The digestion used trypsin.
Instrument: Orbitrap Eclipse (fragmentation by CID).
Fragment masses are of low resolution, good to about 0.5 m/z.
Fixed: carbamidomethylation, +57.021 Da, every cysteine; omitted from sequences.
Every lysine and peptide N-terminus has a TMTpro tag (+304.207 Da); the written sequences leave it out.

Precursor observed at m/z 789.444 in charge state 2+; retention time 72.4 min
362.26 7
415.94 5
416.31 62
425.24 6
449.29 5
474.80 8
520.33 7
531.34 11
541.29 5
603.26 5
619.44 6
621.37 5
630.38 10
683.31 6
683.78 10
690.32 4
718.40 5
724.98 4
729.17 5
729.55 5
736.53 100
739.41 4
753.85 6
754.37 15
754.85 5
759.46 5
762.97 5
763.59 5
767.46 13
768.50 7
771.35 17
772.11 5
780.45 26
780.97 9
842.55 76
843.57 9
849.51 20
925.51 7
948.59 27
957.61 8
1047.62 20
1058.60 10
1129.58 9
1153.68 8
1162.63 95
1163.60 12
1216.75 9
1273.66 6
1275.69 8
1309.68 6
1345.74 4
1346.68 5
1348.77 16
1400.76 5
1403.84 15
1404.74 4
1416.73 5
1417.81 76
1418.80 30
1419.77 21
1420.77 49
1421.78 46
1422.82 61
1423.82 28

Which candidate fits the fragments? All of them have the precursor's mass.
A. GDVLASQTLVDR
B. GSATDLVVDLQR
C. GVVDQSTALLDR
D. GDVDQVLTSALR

Chosen: B (GSATDLVVDLQR). Compare the matched b and y ions: 4 for A, 20 for B, 3 for C and 4 for D.

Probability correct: 99%
Annotation: {"b1": 362.26, "y3": 416.31, "b2": 449.29, "b3": 520.33, "y4": 531.34, "b4-H2O": 603.26, "b4": 621.37, "y5": 630.38, "b5-H2O": 718.40, "y6": 729.55, "b5": 736.53, "precursor-H2O^2+": 780.45, "y7": 842.55, "y7 M+1": 843.57, "b6": 849.51, "b7": 948.59, "y8": 957.61, "b8": 1047.62, "y9": 1058.60, "y10": 1129.58, "b9": 1162.63, "b9 M+1": 1163.60, "y11": 1216.75, "b10": 1275.69, "b11": 1403.84, "b11 M+1": 1404.74}